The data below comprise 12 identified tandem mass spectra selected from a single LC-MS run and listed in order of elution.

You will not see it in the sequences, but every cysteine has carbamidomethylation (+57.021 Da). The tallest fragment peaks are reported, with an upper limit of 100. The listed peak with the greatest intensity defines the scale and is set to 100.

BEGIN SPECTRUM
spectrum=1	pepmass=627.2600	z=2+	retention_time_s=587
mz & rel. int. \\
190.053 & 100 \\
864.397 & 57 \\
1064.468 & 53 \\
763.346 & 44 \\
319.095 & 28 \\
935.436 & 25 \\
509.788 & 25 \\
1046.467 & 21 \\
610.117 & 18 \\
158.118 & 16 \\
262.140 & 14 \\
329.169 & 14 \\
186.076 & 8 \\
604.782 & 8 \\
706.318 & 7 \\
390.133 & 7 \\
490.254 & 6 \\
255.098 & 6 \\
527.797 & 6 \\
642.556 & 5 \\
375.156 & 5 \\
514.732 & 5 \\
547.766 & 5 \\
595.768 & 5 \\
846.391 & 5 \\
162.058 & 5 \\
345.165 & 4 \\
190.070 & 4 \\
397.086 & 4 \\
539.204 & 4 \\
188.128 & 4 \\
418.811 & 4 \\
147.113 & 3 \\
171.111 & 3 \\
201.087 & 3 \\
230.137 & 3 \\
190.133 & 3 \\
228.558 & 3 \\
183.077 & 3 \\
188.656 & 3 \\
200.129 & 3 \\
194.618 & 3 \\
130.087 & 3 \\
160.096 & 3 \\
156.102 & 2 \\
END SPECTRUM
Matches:
1) [+42.0106]-M[+15.9949]EATGTDEVDK (99%)
Bonds covered: 8 of 10 | From protein: Cysteine protease ATG4C (ATG4C, Q96DT6) | Protein positions: 1-11 | Precursor neutral mass: 1252.505 Da
Peak annotations:
147.113  y1 +K
262.140  y2 +D
490.254  y4 +EV
706.318  y6 +TD
763.346  y7 +G
864.397  y8 +T
935.436  y9 +A
1064.468  y10 +E
190.053  b1 +[+42.0106]-M[+15.9949]
319.095  b2 +E
390.133  b3 +A
130.087  y1-17
846.391  y8-18
1046.467  y10-18
255.098  b2-64
162.058  a1
183.077  internal-EA-18
201.087  internal-EA

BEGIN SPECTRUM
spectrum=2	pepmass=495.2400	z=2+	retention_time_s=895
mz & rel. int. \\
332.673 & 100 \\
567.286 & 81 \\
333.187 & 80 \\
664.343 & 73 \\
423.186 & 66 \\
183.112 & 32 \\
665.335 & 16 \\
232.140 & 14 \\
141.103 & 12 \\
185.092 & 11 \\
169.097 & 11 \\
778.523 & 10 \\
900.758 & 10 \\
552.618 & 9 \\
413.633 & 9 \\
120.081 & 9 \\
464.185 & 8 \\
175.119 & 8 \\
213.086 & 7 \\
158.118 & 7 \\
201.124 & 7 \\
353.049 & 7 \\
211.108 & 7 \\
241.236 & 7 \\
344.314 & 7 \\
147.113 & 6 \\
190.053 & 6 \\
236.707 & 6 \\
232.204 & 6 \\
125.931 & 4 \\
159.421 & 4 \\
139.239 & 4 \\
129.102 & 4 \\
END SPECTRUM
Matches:
1) [-17.0265]-QVDPAYTGR (99%)
Bonds covered: 6 of 8 | From protein: Epidermal growth factor receptor substrate 15-like 1 (EPS15L1, Q9UBC2) | Protein positions: 25-33 | Precursor neutral mass: 988.465 Da
Peak annotations:
175.119  y1 +R
232.140  y2 +G
333.187  y3 +T
567.286  y5 +AY
664.343  y6 +P
332.673  y6^2+
211.108  b2 +[-17.0265]-QV
423.186  b4 +DP
183.112  a2
141.103  internal-PA-28
169.097  internal-PA
185.092  internal-DP-28
213.086  internal-DP

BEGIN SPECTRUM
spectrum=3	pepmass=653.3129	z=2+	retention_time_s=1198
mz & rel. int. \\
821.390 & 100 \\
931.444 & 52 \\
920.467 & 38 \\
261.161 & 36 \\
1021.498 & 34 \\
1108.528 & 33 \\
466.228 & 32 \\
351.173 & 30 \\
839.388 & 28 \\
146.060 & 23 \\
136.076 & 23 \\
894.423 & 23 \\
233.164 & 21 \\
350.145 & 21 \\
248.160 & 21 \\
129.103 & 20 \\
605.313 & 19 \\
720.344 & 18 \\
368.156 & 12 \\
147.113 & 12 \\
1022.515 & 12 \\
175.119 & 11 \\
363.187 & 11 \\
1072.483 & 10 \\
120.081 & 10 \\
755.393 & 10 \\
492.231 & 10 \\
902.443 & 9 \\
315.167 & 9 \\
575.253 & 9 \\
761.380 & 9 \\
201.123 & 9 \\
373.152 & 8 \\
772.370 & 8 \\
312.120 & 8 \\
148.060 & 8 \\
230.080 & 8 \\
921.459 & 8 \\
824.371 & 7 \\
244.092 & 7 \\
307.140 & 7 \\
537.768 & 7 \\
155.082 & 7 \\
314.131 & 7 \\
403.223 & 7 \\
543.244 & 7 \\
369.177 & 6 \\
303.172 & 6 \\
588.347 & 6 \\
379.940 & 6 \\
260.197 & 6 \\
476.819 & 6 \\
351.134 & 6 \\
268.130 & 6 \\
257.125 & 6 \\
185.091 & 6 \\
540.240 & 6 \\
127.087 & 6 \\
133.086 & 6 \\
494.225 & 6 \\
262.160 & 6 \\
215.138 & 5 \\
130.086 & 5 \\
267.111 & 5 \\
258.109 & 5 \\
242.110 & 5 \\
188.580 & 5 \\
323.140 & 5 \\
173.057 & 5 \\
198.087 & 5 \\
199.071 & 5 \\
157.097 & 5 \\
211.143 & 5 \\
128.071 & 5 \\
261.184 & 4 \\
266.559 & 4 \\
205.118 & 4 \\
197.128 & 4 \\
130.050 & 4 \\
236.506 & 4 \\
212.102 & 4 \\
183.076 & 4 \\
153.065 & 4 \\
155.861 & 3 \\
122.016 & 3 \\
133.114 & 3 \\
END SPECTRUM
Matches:
1) [+43.0058]-GPSTVTDLEDTK (99%)
Bonds covered: 10 of 11 | From protein: AP-2 complex subunit alpha-2 (AP2A2, O94973) | Protein positions: 620-631 | Precursor neutral mass: 1304.611 Da
Peak annotations:
147.113  y1 +K
248.160  y2 +T
363.187  y3 +D
492.231  y4 +E
605.313  y5 +L
720.344  y6 +D
821.390  y7 +T
920.467  y8 +V
1021.498  y9 +T
1108.528  y10 +S
198.087  b2 +[+43.0058]-GP
129.103  y1-18
130.086  y1-17
902.443  y8-18
267.111  b3-18
368.156  b4-18
257.125  a3

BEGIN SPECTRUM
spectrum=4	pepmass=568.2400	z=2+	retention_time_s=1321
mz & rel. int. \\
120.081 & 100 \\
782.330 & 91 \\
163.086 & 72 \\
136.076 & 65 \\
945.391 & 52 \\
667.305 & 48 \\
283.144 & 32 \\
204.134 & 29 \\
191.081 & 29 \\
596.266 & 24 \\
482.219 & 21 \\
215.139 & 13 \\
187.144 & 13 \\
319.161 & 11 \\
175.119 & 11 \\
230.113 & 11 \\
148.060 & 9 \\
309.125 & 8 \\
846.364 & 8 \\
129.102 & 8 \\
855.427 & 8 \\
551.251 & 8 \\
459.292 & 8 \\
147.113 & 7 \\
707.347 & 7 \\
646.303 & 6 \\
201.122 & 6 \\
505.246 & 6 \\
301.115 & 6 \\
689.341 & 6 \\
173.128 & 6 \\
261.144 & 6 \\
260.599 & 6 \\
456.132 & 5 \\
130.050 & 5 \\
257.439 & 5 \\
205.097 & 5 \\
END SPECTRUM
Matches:
1) [+43.0058]-FYDANYDGK (99%)
Bonds covered: 8 of 8 | From protein: Microtubule-associated protein RP/EB family member 2 (MAPRE2, Q15555) | Protein positions: 157-165 | Precursor neutral mass: 1134.465 Da
Peak annotations:
147.113  y1 +K
204.134  y2 +G
319.161  y3 +D
482.219  y4 +Y
596.266  y5 +N
667.305  y6 +A
782.330  y7 +D
945.391  y8 +Y
191.081  b1 +[+43.0058]-F
129.102  y1-18
163.086  a1
301.115  internal-DAN
120.081  imm. F
136.076  imm. Y

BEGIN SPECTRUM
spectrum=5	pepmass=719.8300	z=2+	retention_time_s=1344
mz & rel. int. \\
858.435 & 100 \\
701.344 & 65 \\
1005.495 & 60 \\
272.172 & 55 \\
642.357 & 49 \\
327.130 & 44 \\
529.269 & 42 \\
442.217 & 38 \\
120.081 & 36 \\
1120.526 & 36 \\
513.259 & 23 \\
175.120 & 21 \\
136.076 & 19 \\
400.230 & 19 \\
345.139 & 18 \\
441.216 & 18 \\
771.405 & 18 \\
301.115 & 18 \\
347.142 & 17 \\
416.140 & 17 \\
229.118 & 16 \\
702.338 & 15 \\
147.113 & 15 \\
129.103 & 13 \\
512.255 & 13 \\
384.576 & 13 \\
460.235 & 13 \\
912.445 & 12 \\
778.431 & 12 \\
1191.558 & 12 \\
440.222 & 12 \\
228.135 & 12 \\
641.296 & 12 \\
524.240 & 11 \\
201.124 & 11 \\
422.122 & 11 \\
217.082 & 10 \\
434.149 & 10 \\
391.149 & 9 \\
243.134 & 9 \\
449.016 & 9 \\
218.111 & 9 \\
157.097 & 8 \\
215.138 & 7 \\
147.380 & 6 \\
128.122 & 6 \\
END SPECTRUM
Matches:
1) [+43.0058]-SSTDFSELEQPR (99%)
Bonds covered: 9 of 11 | From protein: Leucine zipper protein 1 (LUZP1, Q86V48) | Protein positions: 956-967 | Precursor neutral mass: 1437.645 Da
Peak annotations:
175.120  y1 +R
272.172  y2 +P
400.230  y3 +Q
529.269  y4 +E
642.357  y5 +L
771.405  y6 +E
858.435  y7 +S
1005.495  y8 +F
1120.526  y9 +D
434.149  b4
512.255  y4-17
301.115  b3-18
416.140  b4-18
215.138  internal-EL-28
217.082  internal-TD
243.134  internal-EL
120.081  imm. F

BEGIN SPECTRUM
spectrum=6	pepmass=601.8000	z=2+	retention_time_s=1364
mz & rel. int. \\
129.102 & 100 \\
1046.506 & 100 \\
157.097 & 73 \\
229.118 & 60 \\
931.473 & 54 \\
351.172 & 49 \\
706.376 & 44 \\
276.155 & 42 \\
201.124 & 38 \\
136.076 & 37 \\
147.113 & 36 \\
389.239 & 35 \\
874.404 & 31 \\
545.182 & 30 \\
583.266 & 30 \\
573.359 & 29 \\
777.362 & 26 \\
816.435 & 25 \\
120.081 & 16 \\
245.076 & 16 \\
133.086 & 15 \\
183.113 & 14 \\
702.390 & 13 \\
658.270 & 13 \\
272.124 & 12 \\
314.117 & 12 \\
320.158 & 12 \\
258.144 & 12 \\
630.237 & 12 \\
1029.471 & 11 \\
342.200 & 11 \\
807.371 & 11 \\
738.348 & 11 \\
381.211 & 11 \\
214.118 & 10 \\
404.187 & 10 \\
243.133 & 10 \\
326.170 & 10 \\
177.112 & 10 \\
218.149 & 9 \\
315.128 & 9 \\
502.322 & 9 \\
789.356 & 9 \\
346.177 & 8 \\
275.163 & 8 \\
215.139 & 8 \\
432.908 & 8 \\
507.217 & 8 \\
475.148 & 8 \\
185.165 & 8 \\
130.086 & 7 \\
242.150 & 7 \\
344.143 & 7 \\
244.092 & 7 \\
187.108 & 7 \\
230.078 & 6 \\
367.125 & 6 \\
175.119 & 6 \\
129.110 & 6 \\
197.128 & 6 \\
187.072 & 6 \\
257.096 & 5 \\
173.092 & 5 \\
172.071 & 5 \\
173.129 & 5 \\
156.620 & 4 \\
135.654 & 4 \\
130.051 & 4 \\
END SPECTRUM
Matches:
1) [+43.0058]-LDDNEALIEK (99%)
Bonds covered: 7 of 9 | From protein: Signal recognition particle subunit SRP54 (SRP54, P61011) | Protein positions: 312-321 | Precursor neutral mass: 1201.585 Da
Peak annotations:
147.113  y1 +K
276.155  y2 +E
389.239  y3 +I
502.322  y4 +L
573.359  y5 +A
931.473  y8 +DNE
1046.506  y9 +D
157.097  b1 +[+43.0058]-L
272.124  b2 +D
630.237  b5 +DNE
130.086  y1-17
258.144  y2-18
1029.471  y9-17
129.102  a1
215.139  internal-IE-28
230.078  internal-DN
243.133  internal-IE
244.092  internal-NE
315.128  internal-NEA

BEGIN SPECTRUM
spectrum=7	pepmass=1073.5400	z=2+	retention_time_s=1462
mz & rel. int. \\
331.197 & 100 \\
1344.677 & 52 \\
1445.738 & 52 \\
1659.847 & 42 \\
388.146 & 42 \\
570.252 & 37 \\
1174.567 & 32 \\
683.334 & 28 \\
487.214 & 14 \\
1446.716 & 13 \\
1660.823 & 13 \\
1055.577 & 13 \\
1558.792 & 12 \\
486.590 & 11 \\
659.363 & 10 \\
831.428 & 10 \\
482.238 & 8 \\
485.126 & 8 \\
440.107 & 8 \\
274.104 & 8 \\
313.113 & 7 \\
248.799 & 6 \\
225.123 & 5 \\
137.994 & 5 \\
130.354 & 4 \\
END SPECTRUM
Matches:
1) [+43.0058]-ATDGVTLTGINQTGDQSLPSK (90%)
Bonds covered: 9 of 20 | From protein: Protein kinase C and casein kinase substrate in neurons protein 2 (PACSIN2, Q9UNF0) | Protein positions: 320-340 | Precursor neutral mass: 2145.065 Da
Peak annotations:
331.197  y3 +PSK
659.363  y6 +QSL
831.428  y8 +GD
1174.567  y11 +NQT
1344.677  y13 +GI
1445.738  y14 +T
1558.792  y15 +L
1659.847  y16 +T
388.146  b4
487.214  b5 +V
313.113  b3-18
570.252  b6-18
683.334  b7-18
274.104  internal-TDG

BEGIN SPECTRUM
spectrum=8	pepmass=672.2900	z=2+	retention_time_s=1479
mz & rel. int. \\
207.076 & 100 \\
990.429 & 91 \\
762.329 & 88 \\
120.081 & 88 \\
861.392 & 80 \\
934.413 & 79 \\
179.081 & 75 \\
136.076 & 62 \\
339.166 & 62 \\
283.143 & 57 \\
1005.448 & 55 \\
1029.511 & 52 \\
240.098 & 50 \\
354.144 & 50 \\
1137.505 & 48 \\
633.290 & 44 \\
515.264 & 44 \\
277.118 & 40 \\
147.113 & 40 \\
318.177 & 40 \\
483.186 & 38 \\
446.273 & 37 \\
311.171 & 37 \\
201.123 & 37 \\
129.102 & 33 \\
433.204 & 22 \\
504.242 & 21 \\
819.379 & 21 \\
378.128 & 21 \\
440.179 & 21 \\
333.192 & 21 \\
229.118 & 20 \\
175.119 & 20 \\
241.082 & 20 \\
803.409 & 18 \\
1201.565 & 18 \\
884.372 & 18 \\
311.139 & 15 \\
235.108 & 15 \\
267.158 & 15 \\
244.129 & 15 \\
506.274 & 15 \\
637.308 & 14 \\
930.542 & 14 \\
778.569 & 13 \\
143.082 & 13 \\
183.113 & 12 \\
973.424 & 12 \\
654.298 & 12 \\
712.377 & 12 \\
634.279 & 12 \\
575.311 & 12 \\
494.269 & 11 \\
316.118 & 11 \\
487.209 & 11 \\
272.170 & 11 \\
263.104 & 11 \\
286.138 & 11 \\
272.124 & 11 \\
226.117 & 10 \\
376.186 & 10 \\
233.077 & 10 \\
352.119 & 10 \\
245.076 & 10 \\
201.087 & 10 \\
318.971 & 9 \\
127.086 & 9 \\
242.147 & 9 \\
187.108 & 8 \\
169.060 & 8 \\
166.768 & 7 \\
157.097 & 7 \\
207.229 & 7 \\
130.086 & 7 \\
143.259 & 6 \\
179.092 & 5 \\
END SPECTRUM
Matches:
1) [+43.0058]-YFEVEEADGNK (99%)
Bonds covered: 9 of 10 | From protein: Oxygen-dependent coproporphyrinogen-III oxidase, mitochondrial (CPOX, P36551) | Protein positions: 263-273 | Precursor neutral mass: 1342.565 Da
Peak annotations:
147.113  y1 +K
318.177  y3 +GN
433.204  y4 +D
504.242  y5 +A
633.290  y6 +E
762.329  y7 +E
861.392  y8 +V
990.429  y9 +E
1137.505  y10 +F
207.076  b1 +[+43.0058]-Y
354.144  b2 +F
483.186  b3 +E
129.102  y1-18
130.086  y1-17
244.129  y2-17
487.209  y5-17
179.081  a1
201.087  internal-EA
201.123  internal-EV-28
229.118  internal-EV
277.118  internal-FE
376.186  internal-FEV
120.081  imm. F
136.076  imm. Y

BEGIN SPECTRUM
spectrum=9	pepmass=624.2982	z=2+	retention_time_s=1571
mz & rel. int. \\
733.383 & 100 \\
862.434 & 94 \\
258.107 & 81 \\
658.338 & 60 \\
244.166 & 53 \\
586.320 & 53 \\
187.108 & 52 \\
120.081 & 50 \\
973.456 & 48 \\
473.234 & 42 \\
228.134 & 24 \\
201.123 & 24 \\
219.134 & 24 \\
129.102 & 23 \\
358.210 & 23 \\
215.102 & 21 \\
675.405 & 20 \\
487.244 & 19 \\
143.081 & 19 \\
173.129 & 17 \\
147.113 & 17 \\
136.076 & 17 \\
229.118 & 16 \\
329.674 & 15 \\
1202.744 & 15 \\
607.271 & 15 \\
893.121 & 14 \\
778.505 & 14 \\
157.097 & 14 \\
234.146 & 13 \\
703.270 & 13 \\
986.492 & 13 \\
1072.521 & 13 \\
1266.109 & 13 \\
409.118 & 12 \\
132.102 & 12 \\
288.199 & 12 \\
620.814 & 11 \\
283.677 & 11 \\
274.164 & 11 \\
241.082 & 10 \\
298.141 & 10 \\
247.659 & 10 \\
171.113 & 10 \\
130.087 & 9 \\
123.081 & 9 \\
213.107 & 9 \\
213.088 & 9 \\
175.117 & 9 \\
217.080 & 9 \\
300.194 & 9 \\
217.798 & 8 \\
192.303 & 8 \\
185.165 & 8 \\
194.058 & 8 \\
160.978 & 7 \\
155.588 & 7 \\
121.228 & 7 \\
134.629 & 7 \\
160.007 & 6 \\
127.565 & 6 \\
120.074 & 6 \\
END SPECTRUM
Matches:
1) [+43.0058]-DVQEFIDNPK (99%)
Bonds covered: 8 of 9 | From protein: Mitochondrial chaperone BCS1 (BCS1L, Q9Y276) | Protein positions: 204-213 | Precursor neutral mass: 1246.582 Da
Peak annotations:
147.113  y1 +K
244.166  y2 +P
358.210  y3 +N
473.234  y4 +D
586.320  y5 +I
733.383  y6 +F
862.434  y7 +E
258.107  b2 +[+43.0058]-DV
129.102  y1-18
130.087  y1-17
973.456  y8-17
487.244  y8-17^2+
1072.521  y9-17
201.123  internal-ID-28
228.134  internal-VQ
229.118  internal-ID
120.081  imm. F

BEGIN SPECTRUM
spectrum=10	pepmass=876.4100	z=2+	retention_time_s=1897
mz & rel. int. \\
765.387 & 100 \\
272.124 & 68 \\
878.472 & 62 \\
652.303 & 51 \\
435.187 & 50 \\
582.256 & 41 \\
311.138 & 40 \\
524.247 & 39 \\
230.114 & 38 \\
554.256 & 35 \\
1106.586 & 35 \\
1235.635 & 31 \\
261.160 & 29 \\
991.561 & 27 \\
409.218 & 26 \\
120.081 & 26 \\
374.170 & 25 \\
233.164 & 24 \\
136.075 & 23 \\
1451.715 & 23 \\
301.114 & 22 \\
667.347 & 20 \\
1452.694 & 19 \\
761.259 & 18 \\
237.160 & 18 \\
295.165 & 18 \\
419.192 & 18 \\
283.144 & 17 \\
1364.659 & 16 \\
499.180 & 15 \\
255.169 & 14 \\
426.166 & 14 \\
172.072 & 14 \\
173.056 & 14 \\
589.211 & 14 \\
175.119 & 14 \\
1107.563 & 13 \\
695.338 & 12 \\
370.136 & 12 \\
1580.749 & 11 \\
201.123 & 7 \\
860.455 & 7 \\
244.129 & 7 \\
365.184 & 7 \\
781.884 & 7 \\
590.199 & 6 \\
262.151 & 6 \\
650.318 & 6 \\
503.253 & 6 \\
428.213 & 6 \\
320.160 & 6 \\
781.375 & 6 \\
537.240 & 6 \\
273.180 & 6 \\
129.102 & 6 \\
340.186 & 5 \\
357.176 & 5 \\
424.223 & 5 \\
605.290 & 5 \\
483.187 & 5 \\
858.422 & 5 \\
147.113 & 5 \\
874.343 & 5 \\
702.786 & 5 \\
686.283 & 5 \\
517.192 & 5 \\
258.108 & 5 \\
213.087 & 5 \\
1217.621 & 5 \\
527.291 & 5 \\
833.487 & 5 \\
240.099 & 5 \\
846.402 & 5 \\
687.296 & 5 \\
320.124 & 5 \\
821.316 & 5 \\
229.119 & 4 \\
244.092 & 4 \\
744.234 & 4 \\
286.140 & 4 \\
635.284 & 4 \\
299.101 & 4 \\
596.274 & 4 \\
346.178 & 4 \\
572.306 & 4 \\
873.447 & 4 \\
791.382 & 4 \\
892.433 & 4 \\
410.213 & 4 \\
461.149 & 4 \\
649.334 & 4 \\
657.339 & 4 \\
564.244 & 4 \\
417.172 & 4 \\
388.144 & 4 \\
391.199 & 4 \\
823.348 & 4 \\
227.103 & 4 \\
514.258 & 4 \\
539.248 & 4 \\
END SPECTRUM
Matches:
1) [+43.0058]-QQ[+0.9840]SEEDLLLQDFSR (90%)
2) [+43.0058]-Q[+0.9840]QSEEDLLLQDFSR (10%)
These differ only in where the modification sits.
Bonds covered: 13 of 13 | From protein: Translocon-associated protein subunit gamma (SSR3, Q9UNL2) | Protein positions: 9-22 | Precursor neutral mass: 1750.805 Da
Peak annotations for the first candidate:
175.119  y1 +R
262.151  y2 +S
409.218  y3 +F
524.247  y4 +D
652.303  y5 +Q
765.387  y6 +L
878.472  y7 +L
991.561  y8 +L
1106.586  y9 +D
1235.635  y10 +E
1364.659  y11 +E
1451.715  y12 +S
1580.749  y13 +Q[+0.9840]
172.072  b1 +[+43.0058]-Q
301.114  b2 +Q[+0.9840]
388.144  b3 +S
517.192  b4 +E
761.259  b6 +ED
874.343  b7 +L
635.284  y5-17
860.455  y7-18
1217.621  y10-18
781.884  y13-18^2+
370.136  b3-18
499.180  b4-18
744.234  b6-17
201.123  internal-DL-28
229.119  internal-DL
244.092  internal-QD
357.176  internal-LQD
461.149  internal-SEED
120.081  imm. F

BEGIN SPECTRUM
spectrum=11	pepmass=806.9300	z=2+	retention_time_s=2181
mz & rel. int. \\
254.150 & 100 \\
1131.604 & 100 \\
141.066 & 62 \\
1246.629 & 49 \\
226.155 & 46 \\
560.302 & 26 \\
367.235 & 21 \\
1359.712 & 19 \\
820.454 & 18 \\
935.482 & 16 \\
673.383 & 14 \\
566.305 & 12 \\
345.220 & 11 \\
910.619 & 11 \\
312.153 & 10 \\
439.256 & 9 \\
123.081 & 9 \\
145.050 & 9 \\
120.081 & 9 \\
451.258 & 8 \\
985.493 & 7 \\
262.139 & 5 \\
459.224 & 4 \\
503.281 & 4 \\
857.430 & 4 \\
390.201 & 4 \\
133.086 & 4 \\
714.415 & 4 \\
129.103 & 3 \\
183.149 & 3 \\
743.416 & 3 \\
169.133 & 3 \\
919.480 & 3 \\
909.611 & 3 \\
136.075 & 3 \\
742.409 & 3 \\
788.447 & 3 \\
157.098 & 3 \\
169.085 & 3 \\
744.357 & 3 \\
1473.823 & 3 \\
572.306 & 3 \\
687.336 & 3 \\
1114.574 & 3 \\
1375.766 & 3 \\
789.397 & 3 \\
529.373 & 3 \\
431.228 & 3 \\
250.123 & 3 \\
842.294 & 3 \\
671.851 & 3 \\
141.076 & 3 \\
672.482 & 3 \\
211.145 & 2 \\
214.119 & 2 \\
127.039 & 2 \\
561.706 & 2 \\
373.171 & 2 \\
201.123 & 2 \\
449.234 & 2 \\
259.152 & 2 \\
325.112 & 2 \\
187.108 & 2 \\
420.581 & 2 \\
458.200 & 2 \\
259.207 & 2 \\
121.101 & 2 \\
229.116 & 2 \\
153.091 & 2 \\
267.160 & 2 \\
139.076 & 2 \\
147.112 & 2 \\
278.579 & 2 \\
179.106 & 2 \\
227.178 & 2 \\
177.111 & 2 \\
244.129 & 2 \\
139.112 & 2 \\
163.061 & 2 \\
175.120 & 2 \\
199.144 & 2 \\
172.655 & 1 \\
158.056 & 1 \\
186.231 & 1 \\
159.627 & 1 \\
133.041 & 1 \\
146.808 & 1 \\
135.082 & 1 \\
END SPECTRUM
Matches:
1) [+43.0058]-PILDPVDFLGLQDK (99%)
Bonds covered: 12 of 13 | From protein: NADPH:adrenodoxin oxidoreductase, mitochondrial (FDXR, P22570) | Protein positions: 252-265 | Precursor neutral mass: 1611.845 Da
Peak annotations:
147.112  y1 +K
262.139  y2 +D
390.201  y3 +Q
503.281  y4 +L
560.302  y5 +G
673.383  y6 +L
820.454  y7 +F
935.482  y8 +D
1131.604  y10 +PV
566.305  y10^2+
1246.629  y11 +D
1359.712  y12 +L
141.066  b1 +[+43.0058]-P
254.150  b2 +I
367.235  b3 +L
129.103  y1-18
244.129  y2-18
373.171  y3-17
1114.574  y10-17
671.851  y12-17^2+
226.155  a2
201.123  internal-LD-28
229.116  internal-LD
312.153  internal-DPV
439.256  internal-ILDP
459.224  internal-PVDF
572.306  internal-PVDFL
120.081  imm. F

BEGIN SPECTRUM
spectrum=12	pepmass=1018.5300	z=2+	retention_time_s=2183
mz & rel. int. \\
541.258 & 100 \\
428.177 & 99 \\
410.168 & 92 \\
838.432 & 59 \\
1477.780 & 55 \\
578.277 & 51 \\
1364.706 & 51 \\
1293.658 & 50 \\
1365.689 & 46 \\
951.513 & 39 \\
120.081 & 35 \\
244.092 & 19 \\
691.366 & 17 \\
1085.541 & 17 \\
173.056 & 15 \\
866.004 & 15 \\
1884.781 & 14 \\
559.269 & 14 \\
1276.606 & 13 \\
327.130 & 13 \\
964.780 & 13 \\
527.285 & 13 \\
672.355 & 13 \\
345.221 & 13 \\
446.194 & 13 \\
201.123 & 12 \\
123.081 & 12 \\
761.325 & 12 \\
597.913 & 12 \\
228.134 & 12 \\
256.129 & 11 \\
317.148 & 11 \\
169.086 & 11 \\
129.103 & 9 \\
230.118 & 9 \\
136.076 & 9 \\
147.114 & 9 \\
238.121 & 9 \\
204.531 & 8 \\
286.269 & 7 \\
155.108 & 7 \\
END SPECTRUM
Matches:
1) [+43.0058]-Q[+0.9840]ATTIIADNIIFLSDQTK (99%)
Bonds covered: 11 of 17 | From protein: Single-stranded DNA-binding protein, mitochondrial (SSBP1, Q04837) | Protein positions: 128-145 | Precursor neutral mass: 2035.045 Da
Peak annotations:
147.114  y1 +K
578.277  y5
691.366  y6 +L
838.432  y7 +F
951.513  y8 +I
1293.658  y11 +DNI
1364.706  y12 +A
1477.780  y13 +I
173.056  b1 +[+43.0058]-Q[+0.9840]
244.092  b2 +A
446.194  b4 +TT
559.269  b5 +I
672.355  b6 +I
1085.541  b10
129.103  y1-18
327.130  b3-18
428.177  b4-18
541.258  b5-18
317.148  a3
201.123  internal-LS
228.134  internal-NI
120.081  imm. F

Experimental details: Material from Homo sapiens was analysed. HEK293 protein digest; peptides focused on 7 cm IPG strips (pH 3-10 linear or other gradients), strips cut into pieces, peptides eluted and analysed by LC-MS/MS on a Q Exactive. Sample conditions: run type: fraction series; strain: HEK293; material: cells; fraction: 02. Digestion of the proteins employed trypsin. Fragmentation used: HCD.